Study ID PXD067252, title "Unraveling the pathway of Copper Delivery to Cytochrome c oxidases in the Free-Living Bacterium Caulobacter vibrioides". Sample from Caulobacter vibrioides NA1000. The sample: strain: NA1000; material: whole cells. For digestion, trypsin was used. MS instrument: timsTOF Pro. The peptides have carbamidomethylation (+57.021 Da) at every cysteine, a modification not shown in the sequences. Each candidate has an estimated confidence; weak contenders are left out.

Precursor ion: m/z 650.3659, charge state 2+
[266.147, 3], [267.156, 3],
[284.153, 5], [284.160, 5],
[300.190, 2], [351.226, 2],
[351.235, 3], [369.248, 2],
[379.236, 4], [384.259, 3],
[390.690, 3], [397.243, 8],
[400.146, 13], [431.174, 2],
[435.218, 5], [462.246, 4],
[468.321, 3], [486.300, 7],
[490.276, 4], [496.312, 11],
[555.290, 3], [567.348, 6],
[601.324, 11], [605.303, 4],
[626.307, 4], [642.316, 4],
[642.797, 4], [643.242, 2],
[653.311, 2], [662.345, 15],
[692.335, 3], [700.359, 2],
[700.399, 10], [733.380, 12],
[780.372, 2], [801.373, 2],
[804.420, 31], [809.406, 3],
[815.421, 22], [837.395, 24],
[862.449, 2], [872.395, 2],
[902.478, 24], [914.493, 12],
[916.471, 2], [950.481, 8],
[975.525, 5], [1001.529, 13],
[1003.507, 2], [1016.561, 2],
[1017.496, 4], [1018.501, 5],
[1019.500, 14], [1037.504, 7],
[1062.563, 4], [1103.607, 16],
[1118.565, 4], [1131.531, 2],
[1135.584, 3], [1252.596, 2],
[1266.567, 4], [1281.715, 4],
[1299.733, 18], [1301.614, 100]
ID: PVSLVAAGGLSGSGK
Confidence: 0.99
Alternatives: none in contention
Modifications: none
Formula: C56H98N16O19
Theoretical neutral mass: 1298.7194 Da
Precursor error: -1.7 ppm
Bonds covered: 7 of 14
Observed mass: 1298.717 Da
Fragment matches:
  266.147 b3-H2O
  284.160 b3
  300.190 int(VSL)
  369.248 a4
  379.236 b4-H2O
  397.243 b4
  435.218 y5
  468.321 a5
  496.312 b5
  567.348 b6
  662.345 y8
  733.380 y9
  804.420 y10
  1016.561 y12
  1103.607 y13